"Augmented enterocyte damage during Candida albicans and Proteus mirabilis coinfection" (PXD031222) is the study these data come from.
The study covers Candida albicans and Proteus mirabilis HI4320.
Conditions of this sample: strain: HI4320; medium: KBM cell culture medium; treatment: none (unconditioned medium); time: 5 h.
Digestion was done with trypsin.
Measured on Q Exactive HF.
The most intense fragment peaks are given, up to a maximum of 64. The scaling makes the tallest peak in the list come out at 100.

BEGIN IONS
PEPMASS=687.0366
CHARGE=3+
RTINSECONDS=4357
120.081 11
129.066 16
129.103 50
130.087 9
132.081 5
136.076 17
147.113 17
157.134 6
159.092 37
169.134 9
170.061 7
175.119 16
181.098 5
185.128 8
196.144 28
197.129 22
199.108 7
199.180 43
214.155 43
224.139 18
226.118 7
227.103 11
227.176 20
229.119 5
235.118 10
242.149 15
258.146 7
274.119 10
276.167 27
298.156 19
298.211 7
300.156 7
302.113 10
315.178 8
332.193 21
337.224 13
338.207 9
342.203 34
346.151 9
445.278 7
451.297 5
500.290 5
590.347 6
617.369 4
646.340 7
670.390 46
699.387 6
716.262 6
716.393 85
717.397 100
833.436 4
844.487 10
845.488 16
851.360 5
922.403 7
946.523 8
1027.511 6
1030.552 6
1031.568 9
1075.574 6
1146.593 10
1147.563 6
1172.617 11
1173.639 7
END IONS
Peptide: QIIIAIDAGHGGQDPGAIGQK
Match confidence: highly likely, 90%
Modified residues: none
Molecular formula: C89H147N27O29
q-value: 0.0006
Protein: N-acetylmuramoyl-L-alanine amidase (amiB, B4F202)
Residues: 177-197
Organism: Proteus mirabilis
Peaks accounted for: 129.103: y1-H2O | 670.390: y7 | 214.155: a2 | 332.193: y3 | 224.139: b2-H2O | 147.113: y1 | 242.149: b2 | 337.224: b3-H2O | 130.087: y1-NH3 | 338.207: b3-NH3 | 300.156: internal AID | 445.278: y4 | 298.211: internal IIA | 226.118: internal PGA | 258.146: y2-NH3 | 1027.511: y11 | 1147.563: y12-NH3 | 451.297: b4-NH3